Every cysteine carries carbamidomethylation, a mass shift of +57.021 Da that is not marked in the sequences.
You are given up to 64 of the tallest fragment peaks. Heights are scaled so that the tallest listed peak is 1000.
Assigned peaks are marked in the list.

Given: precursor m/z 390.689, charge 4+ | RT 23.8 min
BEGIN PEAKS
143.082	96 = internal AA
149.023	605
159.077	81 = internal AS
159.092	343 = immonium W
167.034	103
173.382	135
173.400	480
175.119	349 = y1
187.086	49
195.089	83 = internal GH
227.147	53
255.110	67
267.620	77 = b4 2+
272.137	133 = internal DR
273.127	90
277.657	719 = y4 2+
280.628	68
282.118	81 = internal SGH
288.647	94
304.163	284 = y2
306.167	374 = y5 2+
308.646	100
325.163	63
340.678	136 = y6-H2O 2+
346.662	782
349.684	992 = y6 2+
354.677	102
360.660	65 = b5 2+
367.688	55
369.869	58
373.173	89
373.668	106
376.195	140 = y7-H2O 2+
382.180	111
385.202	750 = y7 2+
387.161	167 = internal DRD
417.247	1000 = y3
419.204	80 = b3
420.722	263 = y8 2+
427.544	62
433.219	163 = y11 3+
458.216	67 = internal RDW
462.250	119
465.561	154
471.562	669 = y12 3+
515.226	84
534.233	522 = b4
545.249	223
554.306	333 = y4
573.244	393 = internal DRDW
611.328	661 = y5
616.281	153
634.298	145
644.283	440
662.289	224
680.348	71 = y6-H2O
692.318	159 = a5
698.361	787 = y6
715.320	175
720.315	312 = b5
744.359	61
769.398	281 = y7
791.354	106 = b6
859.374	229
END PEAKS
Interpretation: FDRDWAASGHLER
Chance of being right: 0.99
Chemical formula: C68H98N22O21; Theoretical neutral mass: 1558.7277 Da; Intensity explained: 67%; From protein: Peptidase M20 dimerisation domain-containing protein (FEAC_27960, A0A0D8FQP2); Position in protein: 33-45; Organism: Ferrimicrobium acidiphilum; Order not fixed by the main ion series: none

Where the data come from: Organism(s): Ferrimicrobium acidiphilum DSM 19497. Recorded for this sample: run type: fraction series; strain: DSM 19497; material: cells; fraction: basic reverse phase fraction 07. The proteins underwent trypsin digestion. Fragmentation was carried out by HCD, with Orbitrap Fusion as the instrument.